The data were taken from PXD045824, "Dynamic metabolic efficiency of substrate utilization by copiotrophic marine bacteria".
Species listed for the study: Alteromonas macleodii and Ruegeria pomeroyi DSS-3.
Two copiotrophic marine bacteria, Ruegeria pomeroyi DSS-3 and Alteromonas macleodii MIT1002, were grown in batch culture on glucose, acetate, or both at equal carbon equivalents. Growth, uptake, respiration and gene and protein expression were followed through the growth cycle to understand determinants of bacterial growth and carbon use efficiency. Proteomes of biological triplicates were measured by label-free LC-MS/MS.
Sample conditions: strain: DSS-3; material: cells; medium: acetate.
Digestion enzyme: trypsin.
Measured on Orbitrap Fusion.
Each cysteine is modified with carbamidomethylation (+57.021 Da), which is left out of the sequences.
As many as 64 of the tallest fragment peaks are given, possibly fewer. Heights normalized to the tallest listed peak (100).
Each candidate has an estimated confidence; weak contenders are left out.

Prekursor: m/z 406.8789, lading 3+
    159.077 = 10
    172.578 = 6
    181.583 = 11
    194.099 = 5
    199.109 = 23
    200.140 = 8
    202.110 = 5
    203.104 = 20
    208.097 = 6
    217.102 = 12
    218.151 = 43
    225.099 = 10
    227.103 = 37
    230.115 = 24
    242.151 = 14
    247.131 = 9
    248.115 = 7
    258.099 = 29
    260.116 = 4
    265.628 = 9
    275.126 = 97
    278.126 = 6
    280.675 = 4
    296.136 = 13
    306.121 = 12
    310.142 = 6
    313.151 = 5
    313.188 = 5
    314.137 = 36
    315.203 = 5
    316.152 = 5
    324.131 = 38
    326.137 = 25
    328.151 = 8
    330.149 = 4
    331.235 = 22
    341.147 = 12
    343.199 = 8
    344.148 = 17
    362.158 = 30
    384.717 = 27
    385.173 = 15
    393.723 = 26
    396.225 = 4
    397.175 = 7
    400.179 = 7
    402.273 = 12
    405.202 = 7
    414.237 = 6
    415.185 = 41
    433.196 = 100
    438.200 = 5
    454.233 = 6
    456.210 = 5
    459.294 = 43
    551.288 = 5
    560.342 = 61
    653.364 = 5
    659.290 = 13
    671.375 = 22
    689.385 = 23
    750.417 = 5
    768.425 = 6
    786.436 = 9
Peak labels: 159.077 is internal-SA; 172.578 is b3-H2O 2+; 181.583 is b3 2+; 199.109 is internal-PE-CO; 200.140 is y2-H2O; 208.097 is b4-H2O 2+; 217.102 is b4 2+; 218.151 is y2; 225.099 is internal-HS; 227.103 is internal-PE; 230.115 is internal-TGA; 242.151 is internal-GAL; 247.131 is a2; 265.628 is b5 2+; 275.126 is b2; 278.126 is internal-HSA-H2O; 280.675 is y6 2+; 296.136 is internal-HSA; 310.142 is internal-PET-H2O; 313.188 is internal-GALA; 328.151 is internal-PET; 330.149 is b6 2+; 331.235 is y3; 343.199 is internal-TGAL; 344.148 is b3-H2O; 362.158 is b3; 384.717 is y8-H2O 2+; 385.173 is internal-SAPE; 393.723 is y8 2+; 400.179 is b8-H2O 2+; 402.273 is y4; 405.202 is a4; 415.185 is b4-H2O; 433.196 is b4; 456.210 is internal-PETGA; 459.294 is y5; 560.342 is y6; 659.290 is b6; 671.375 is y7-H2O; 689.385 is y7; 768.425 is y8-H2O; 786.436 is y8
Best match: HHSAPETGALAK
How sure: very high, 99%
Formula: C52H83N17O17
Monoisotopic mass: 1217.6153 Da
Precursor error: -0.3 ppm
Bond coverage: 9 of 11
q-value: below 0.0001
Protein match: RNA methyltransferase, TrmH family, group 3 (SPO1150, Q5LUA5)
Position in protein: 142-153
Organism: Ruegeria pomeroyi